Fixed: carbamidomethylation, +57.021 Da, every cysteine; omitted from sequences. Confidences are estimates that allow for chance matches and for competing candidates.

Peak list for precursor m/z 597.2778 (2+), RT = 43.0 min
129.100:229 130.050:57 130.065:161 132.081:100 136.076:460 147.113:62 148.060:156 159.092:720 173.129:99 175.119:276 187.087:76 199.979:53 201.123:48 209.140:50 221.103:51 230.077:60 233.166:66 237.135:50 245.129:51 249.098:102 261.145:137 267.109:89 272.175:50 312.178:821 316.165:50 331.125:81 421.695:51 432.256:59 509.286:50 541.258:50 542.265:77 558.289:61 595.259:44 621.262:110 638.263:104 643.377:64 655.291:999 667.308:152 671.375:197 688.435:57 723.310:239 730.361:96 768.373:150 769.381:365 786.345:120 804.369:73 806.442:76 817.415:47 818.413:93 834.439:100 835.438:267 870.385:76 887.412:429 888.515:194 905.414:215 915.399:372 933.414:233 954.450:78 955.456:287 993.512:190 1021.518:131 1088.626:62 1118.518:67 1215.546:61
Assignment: EHKEDFFIE [90%]
Modifications: none
Matched intensity: 16%
Cleavages seen: 4 of 8
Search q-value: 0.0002
Stretches of unproven order: E1-H2, K3-F6
Peak assignments:
* 915.40 = b7-H2O
* 933.41 = b7
* 905.41 = a7
* 148.06 = y1
* 261.15 = y2
* 786.35 = b6
* 621.26 = b5-H2O
* 249.10 = b2-H2O
* 267.11 = b2
* 130.05 = y1-H2O
Looks chimeric with: KVTDNLYWIGGNDHR (3+, m/z 596.63): y1 175.12, y2 312.18, b5 558.29, y6 655.29, b6 671.38, y7 768.37, b7 834.44, y8 954.45

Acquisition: Proteins were cut into peptides with trypsin. Recorded on Q Exactive.